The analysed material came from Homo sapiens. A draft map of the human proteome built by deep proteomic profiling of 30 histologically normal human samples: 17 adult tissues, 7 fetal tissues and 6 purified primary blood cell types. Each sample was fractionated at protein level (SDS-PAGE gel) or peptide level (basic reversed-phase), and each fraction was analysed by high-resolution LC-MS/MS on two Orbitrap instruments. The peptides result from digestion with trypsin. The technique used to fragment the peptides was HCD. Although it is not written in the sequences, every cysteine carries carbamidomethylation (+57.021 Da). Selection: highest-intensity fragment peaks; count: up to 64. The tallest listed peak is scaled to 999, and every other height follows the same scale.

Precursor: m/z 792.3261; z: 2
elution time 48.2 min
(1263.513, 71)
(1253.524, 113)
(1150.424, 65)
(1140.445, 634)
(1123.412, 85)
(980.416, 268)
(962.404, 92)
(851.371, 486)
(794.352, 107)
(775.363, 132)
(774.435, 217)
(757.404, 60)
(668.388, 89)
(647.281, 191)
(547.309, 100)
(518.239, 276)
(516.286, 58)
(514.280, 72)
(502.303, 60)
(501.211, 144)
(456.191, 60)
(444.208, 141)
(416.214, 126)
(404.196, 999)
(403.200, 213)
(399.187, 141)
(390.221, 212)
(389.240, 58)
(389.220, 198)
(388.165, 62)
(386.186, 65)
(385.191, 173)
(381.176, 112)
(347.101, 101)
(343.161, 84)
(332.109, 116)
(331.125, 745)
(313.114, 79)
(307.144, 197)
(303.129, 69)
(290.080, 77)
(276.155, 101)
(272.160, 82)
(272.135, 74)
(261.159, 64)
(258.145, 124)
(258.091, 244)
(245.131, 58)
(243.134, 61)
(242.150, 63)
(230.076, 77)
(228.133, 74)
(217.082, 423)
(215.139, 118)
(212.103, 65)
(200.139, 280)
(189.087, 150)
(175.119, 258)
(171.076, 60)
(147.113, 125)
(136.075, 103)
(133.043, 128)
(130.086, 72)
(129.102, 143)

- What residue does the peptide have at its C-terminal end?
  Lysine [K].

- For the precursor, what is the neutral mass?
  By the relation M = (m/z − 1.00728) × 2, M is 1582.638 Da.

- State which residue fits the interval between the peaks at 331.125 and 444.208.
  The residue mass of leucine or isoleucine (L/I) is 113.084, which matches the gap of 113.083.

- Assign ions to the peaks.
  404.196 y3 | 331.125 b3 | 1140.445 y9 | 851.371 y7 | 217.082 b2 | 200.139 internal NI-28 | 518.239 y4 | 980.416 y8 | 258.091 internal PC | 307.144 y2 | 647.281 y5 | 189.087 a2 | 501.211 y4-17 | 129.102 y1-18 | 444.208 b4 | 133.043 imm. C(cam) | 416.214 a4 | 147.113 y1 | 1253.524 y10 | 794.352 y6 | 347.101 internal CEG | 962.404 y8-18 | 1123.412 y9-17 | 343.161 internal DNI | 313.114 b3-18 | 230.076 internal DN | 290.080 internal CE | 228.133 internal NI | 130.086 y1-17 | 303.129 a3 | 212.103 internal NP | 386.186 y3-18 | 388.165 internal NIC

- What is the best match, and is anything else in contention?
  {"TDNICEGFENPCK": "near certain"}

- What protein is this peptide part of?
  Tudor domain-containing protein 6 (TDRD6, O60522), residues 1773 to 1785.

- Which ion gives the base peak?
  Peak at m/z 404.196, assigned y3: the last 3 residues (PCK), charge 1+.